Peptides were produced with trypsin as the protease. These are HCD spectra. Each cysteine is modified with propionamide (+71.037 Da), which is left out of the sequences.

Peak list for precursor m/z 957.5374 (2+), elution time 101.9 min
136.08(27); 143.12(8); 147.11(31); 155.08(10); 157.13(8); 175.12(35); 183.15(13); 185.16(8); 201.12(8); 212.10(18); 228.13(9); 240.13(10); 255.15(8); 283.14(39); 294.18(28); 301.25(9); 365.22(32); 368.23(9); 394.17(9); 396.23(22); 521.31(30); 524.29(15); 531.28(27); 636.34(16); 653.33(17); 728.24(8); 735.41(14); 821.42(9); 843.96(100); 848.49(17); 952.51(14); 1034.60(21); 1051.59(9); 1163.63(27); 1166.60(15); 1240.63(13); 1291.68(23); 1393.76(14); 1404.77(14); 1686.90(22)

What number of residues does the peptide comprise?
19 amino acid residues.

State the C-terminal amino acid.
Lysine, written K.

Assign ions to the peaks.
147.11  y1
294.18  y2
365.22  y3
521.31  y5
636.34  y6
735.41  y7
848.49  y8
1034.60  y10
1163.63  y11
1291.68  y12
1404.77  y13
1686.90  y17
843.96  y17²⁺
1393.76  b14
155.08  int PG
212.10  int PGG
228.13  int GVA
283.14  int PGGA
396.23  int PGGAL
524.29  int PGGALQ

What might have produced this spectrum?
- KVPGGALQESVLVDGVAFK (0.99)

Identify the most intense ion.
m/z 843.96 is identified as y17²⁺, representing the last 17 residues (PGGALQESVLVDGVAFK), charge 2+.

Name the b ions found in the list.
b14.

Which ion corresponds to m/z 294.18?
m/z 294.18 corresponds to y2, i.e. the last 2 residues (FK), charge 1+.